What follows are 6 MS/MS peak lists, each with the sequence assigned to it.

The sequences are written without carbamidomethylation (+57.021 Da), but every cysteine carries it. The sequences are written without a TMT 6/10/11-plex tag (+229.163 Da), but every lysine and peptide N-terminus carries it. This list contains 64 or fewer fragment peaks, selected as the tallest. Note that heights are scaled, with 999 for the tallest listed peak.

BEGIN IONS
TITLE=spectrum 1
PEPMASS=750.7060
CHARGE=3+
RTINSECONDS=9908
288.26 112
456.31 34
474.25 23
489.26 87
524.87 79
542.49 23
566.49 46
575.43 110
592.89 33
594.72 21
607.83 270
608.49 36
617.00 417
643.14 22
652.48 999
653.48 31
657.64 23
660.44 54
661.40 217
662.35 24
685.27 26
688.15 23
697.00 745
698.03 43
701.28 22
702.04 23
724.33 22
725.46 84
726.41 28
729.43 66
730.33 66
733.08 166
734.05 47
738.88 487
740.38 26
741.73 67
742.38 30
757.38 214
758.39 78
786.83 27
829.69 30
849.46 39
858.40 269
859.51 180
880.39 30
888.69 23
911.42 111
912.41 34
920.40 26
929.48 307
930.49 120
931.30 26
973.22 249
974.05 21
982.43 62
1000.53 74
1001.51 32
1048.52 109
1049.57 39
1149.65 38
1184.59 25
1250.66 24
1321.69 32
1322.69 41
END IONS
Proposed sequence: LDDFEAGATTAATPGEADLR
Match confidence: almost certain
Modifications: only the fixed ones
Mass error: -2.3 ppm
Order not shown by the fragments: L1-E5, G15-E16, A17-D18, L19-R20
Annotated peaks: y2 at 288.26, y4-H2O at 456.31, y4 at 474.25, b7++ at 489.26, b9++ at 575.43, b10-H2O++ at 617.00, b11-H2O++ at 652.48, y6 at 660.44, b11++ at 661.40, b12++ at 697.00, y15++ at 701.28, y7-NH3 at 740.38, y7 at 757.38, y7 M+1 at 758.39, b5 at 849.46, y8 at 858.40, y8 M+1 at 859.51, y9-H2O at 911.42, b6 at 920.40, y9 at 929.48, y9 M+1 at 930.49, b18-H2O++ at 973.22, y10 at 1000.53, y10 M+1 at 1001.51, b8 at 1048.52, b8 M+1 at 1049.57, b9 at 1149.65, y12-H2O at 1184.59, b10 at 1250.66, b11 at 1321.69

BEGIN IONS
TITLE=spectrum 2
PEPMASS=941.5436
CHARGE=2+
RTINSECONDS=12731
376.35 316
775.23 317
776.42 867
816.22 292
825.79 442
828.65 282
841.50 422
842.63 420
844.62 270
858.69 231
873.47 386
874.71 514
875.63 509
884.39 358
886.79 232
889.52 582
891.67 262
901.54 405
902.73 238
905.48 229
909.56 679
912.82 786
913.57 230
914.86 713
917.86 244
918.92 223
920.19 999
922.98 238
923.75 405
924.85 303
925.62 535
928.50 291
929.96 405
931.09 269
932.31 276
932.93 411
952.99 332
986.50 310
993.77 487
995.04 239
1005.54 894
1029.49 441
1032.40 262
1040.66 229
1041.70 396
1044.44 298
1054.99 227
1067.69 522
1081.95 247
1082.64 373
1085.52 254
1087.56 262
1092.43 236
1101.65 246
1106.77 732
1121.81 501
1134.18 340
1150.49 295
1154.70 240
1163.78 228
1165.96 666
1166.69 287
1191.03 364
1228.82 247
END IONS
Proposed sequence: SENTDIPTLLIPAIR
Match confidence: highly likely
Modifications: only the fixed ones
Mass error: -2.5 ppm
Order not shown by the fragments: S1-D5, L9-R15
Annotated peaks: b5 at 776.42, b6 at 889.52, prec-H2O++ at 932.93, b7 at 986.50, y9 at 993.77, b8 at 1087.56, y10 at 1106.77

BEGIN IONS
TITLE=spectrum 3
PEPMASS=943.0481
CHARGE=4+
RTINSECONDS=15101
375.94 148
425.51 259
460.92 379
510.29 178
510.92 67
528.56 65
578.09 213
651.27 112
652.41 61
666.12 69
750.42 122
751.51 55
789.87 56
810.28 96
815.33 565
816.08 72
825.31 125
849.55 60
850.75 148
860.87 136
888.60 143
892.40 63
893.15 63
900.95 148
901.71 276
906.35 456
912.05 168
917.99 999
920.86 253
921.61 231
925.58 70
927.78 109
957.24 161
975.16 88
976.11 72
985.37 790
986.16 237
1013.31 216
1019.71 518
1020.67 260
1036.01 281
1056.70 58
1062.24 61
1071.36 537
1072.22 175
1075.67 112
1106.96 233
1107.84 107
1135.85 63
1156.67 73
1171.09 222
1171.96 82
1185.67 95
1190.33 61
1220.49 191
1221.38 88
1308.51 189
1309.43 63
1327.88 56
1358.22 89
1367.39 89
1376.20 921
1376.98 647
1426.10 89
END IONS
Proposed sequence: LPPNVVAVPDVVQAATGADILVFVVPHQFIGK
Match confidence: highly likely
Modifications: only the fixed ones
Mass error: -3.0 ppm
Order not shown by the fragments: L1-N4, P9-V11, G17-L21, F23-V24, P26-K32
Annotated peaks: b5++ or y1 at 375.94, b6++ at 425.51, b7++ at 460.92, y8++ at 578.09, b4 at 651.27, b4 M+1 at 652.41, b5 at 750.42, b5 M+1 at 751.51, b14++ at 815.33, b6 at 849.55, b15++ at 850.75, b16++ at 900.95, y24+++ at 917.99, y16++ at 985.37, b8 at 1019.71, b8 M+1 at 1020.67, y17++ at 1036.01, y18-H2O++ at 1062.24, y18++ at 1071.36, y19++ at 1106.96, b21++ at 1135.85, y20++ at 1171.09, b22++ at 1185.67, y21++ at 1220.49, b24++ at 1308.51, b25++ at 1358.22, y24++ at 1376.20

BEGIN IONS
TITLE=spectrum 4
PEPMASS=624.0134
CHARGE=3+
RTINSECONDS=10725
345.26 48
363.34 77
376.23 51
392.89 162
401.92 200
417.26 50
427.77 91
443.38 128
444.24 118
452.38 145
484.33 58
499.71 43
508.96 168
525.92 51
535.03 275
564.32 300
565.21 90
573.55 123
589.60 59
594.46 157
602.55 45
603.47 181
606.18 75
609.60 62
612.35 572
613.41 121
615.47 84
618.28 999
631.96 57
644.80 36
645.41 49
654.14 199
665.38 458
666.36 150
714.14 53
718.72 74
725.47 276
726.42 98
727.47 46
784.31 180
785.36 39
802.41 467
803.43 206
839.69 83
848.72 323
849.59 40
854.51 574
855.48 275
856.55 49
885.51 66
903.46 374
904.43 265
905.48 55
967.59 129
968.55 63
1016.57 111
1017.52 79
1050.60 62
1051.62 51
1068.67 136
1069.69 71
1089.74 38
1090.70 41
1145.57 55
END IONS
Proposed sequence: DVPAIEITHTFLER
Match confidence: almost certain
Modifications: only the fixed ones
Mass error: -0.8 ppm
Order not shown by the fragments: P3-A4, L12-E13
Annotated peaks: b1 at 345.26, y6++ at 401.92, y3 at 417.26, b6++ at 427.77, y7-H2O++ at 443.38, y7++ at 452.38, b7++ at 484.33, y8++ at 508.96, b8-H2O++ at 525.92, b8++ at 535.03, y4 at 564.32, y4 M+1 at 565.21, y9++ at 573.55, b9-H2O++ or b4-H2O at 594.46, b9++ at 603.47, b4 at 612.35, b4 M+1 at 613.41, prec-H2O+++ at 618.28, b10++ at 654.14, y5 at 665.38, y5 M+1 at 666.36, y12++ at 714.14, b5 at 725.47, b5 M+1 at 726.42, b12++ or y6-H2O at 784.31, y6 at 802.41, y6 M+1 at 803.43, b13-H2O++ at 839.69, b13++ at 848.72, b6 at 854.51, b6 M+1 at 855.48, y7-H2O at 885.51, y7 at 903.46, y7 M+1 at 904.43, b7 at 967.59, b7 M+1 at 968.55, y8 at 1016.57, y8 M+1 at 1017.52, b8-H2O at 1050.60, b8-H2O M+1 at 1051.62, b8 at 1068.67, b8 M+1 at 1069.69, y9 at 1145.57

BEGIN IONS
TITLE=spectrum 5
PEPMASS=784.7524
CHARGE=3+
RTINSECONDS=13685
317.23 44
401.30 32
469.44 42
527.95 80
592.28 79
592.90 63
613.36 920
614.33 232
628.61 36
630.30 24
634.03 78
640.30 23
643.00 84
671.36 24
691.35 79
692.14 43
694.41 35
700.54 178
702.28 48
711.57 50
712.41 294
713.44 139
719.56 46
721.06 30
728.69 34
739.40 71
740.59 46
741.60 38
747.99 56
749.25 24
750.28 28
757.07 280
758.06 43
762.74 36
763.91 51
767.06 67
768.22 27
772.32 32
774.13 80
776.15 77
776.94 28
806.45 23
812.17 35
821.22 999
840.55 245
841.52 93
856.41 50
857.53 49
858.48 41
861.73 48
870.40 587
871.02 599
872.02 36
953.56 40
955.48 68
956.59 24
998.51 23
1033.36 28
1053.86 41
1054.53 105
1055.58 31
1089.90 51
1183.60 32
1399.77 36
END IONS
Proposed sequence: SPPEVSEVETDLGAVPDLLR
Match confidence: almost certain
Modifications: only the fixed ones
Mass error: -2.9 ppm
Order not shown by the fragments: P2-E4, G13-A14, P16-D17, L18-R20
Annotated peaks: b1 at 317.23, y3 at 401.30, y5 at 613.36, y5 M+1 at 614.33, b4 at 640.30, b10++ at 643.00, y6-H2O at 694.41, b11++ at 700.54, y6 at 712.41, y6 M+1 at 713.44, b5 at 739.40, b12++ at 757.07, y14++ at 763.91, b14++ at 821.22, y8 at 840.55, y8 M+1 at 841.52, b15++ at 870.40, y9 at 953.56, b7 at 955.48, b7 M+1 at 956.59, b8 at 1054.53, b8 M+1 at 1055.58, b9 at 1183.60, b11 at 1399.77

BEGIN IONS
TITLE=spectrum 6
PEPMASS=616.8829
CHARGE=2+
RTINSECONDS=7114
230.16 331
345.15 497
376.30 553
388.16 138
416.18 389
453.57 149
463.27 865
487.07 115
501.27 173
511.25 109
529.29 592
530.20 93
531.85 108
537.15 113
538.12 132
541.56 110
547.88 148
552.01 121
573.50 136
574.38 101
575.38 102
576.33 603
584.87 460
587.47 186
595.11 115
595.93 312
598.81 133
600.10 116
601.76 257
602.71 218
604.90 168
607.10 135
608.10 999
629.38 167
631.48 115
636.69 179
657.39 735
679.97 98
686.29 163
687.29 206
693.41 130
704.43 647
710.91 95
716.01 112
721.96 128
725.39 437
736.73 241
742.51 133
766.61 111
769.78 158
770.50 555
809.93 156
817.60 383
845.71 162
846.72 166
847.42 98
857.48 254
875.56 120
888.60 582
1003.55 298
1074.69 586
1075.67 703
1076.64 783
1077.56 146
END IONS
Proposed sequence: DALQLSK
Match confidence: almost certain
Modifications: only the fixed ones
Mass error: -2.4 ppm
Order not shown by the fragments: none
Annotated peaks: b1 at 345.15, y1 at 376.30, a2 at 388.16, b2 at 416.18, y2 at 463.27, a3 at 501.27, b3-H2O at 511.25, b3 at 529.29, b3 M+1 at 530.20, y3 at 576.33, prec-H2O++ at 608.10, a4 at 629.38, b4 at 657.39, y4 at 704.43, b5 at 770.50, y5 at 817.60, b6 at 857.48, y6 at 888.60

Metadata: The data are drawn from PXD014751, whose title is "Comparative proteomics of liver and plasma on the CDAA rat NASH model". The specimen is from Rattus norvegicus. Recorded for this sample: strain: Han Wistar (RjHan:WI); time: 12 weeks on diet; diet: CDAA and CSAA animals mixed in one TMT plex. Digestion enzyme: trypsin. Instrument used: Orbitrap Fusion Lumos. Fragmentation used: CID. Fragment masses are of low resolution, good to about 0.5 m/z.